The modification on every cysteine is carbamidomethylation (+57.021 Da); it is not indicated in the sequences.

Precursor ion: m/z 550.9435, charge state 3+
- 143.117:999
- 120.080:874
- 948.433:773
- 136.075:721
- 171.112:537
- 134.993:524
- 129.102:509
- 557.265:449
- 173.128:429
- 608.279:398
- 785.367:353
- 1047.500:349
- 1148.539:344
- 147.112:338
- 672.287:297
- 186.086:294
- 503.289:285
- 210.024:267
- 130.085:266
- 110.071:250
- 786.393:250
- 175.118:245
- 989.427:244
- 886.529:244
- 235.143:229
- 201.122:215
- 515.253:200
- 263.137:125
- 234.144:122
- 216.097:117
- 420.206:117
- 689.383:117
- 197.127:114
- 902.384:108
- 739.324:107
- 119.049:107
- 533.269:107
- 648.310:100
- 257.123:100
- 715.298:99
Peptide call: VAGGAFTVYLDHGESK [0.99]
PTMs: none
Molecular formula: C74H111N19O24
Mass error: +2.3 ppm
Matched intensity: 73%
Bonds covered: 11 of 15
Measured neutral mass: 1649.809 Da
Order not shown by the fragments: V1-A2, G3-A5, G13-E14
Fragment ions:
m/z 147.112: y1
m/z 234.144: y2
m/z 420.206: y4
m/z 557.265: y5
m/z 672.287: y6
m/z 785.367: y7
m/z 948.433: y8
m/z 1047.500: y9
m/z 1148.539: y10
m/z 648.310: y11²⁺
m/z 171.112: b2
m/z 129.102: y1-H2O
m/z 130.085: y1-NH3
m/z 515.253: y9-H2O²⁺
m/z 143.117: a2
m/z 173.128: internal TV-CO
m/z 186.086: internal AGG
m/z 201.122: internal TV
m/z 235.143: internal VY-CO
m/z 257.123: internal AGGA
m/z 263.137: internal VY
m/z 110.071: imm H
m/z 120.080: imm F
m/z 136.075: imm Y

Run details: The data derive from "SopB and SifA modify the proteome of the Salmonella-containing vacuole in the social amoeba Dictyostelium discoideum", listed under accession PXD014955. The study covers Dictyostelium discoideum and Salmonella enterica subsp. enterica serovar Typhimurium str. 14028S. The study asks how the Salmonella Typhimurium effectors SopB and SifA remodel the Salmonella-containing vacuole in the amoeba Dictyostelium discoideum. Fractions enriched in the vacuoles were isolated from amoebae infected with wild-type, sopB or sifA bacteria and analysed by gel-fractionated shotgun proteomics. Experimental condition: fraction: gel slice 5. Proteins were proteolysed with trypsin. The spectra come from Q Exactive, and fragmentation was by HCD.